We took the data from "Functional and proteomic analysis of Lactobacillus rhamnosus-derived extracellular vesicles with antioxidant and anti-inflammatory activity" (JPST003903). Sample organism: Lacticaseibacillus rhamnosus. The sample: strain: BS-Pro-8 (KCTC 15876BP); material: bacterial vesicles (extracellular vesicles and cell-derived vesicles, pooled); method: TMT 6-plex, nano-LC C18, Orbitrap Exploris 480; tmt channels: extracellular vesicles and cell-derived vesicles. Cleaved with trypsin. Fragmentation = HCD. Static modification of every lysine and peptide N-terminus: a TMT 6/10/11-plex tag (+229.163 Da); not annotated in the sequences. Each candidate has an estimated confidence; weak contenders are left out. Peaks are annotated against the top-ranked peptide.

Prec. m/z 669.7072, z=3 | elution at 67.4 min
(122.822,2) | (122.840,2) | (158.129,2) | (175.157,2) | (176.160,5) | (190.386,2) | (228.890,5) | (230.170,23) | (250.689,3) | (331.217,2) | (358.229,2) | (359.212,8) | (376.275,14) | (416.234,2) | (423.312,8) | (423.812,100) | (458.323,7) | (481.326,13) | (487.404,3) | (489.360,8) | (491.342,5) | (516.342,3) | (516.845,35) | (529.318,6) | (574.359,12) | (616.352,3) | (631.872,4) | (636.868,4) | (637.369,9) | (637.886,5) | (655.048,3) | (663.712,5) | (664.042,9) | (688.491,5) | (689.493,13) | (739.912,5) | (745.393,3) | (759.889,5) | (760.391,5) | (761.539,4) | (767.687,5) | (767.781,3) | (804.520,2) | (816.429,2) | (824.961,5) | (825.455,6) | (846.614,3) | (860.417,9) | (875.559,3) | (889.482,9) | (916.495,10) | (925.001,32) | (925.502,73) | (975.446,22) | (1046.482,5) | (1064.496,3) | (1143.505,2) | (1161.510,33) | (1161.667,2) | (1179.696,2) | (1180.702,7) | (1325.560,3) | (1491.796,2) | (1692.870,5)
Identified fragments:
y1 +K 376.275
y2 +I 489.360
y3 +K 846.614
y3(2+) 423.812
y4(2+) +N[Deamidated] 481.326
y5(2+) +A 516.845
y6(2+) +D 574.359
y7(2+) +D 631.872
y9(2+) +SE 739.912
y11(2+) +GL 824.961
b1 +E 359.212
b2 +G 416.234
b3 +L 529.318
b4 +S 616.352
b5 +E 745.393
b6 +D 860.417
b7 +D 975.446
b8 +A 1046.482
b9 +N[Deamidated] 1161.510
b10(2+) +K 759.889
b11(2+) +I 816.429
b9-18 1143.505
a1 331.217
precursor-18(3+) 663.712
precursor-17(3+) 664.042
cleaved tag 230.170
b10(2+) M+1 760.391
Suggested sequence: EGLSEDDAN[Deamidated]KIK (prob. 90%)
Mass error: -7.1 ppm | Share of listed intensity explained: 57% | Backbone bonds with an ion: 11 of 11 | From protein: Large ribosomal subunit protein bL12 (rplL, A0A2A5L7S3) | Residues: 98-109 | Neutral mass: 2006.100 Da | Stretches of unproven order: none